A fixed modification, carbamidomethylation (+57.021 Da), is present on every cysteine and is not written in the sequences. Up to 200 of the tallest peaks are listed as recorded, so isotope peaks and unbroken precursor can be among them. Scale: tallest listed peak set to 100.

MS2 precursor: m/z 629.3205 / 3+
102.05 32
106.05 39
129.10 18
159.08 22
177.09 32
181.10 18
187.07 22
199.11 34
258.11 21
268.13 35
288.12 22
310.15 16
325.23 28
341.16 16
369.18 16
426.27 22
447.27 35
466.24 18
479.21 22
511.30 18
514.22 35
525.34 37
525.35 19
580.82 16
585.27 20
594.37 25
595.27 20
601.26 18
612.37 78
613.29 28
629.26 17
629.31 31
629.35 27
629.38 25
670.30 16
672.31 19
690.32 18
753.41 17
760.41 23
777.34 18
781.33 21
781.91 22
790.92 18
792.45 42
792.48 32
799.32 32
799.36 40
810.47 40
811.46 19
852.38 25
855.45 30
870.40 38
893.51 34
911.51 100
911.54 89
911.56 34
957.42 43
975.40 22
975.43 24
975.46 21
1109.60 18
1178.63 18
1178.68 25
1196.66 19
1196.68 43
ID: KPVTVSPTTPTSPTEGEAS
Assignment confidence: 99%
PTMs: none
Formula: C80H132N20O32
Share of listed intensity explained: 48%
Backbone bonds with an ion: 11 of 18
Protein match: Cytoplasmic dynein 1 light intermediate chain 1 (DYNC1LI1, Q9Y6G9)
Taxon: Homo sapiens
Residues the ladder does not order: K1-V3, P7-T8, P10-T11, P13-G16
Peaks accounted for: imm. E 102.05, y1 106.05, y2-H2O 159.08, y2 177.09, internal PT-H2O 181.10, internal EG 187.07, internal PT 199.11, internal GEA 258.11, y3-H2O 288.12, b3 325.23, b4 426.27, b9-H2O²⁺ 447.27, b5 525.34, b6-H2O 594.37, b6 612.37, b15-H2O²⁺ 753.41, y8 777.34, b16-H2O²⁺ 781.91, b16²⁺ 790.92, b8-H2O 792.45, b8 810.47, b9-H2O 893.51, b9 911.51, y10-H2O 957.42, y10 975.43, b11 1109.60, b12-H2O 1178.63, b12 1196.66

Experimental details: The biological material was derived from Homo sapiens. Deep one-shot shotgun proteome profiling of an adult human dermal fibroblast cell line using a two-meter monolithic silica C18 capillary column without prefractionation. Triplicate measurements were merged to build a customised protein database for a project on iPS cells. Protease used: trypsin. Instrument for these spectra: TripleTOF 5600.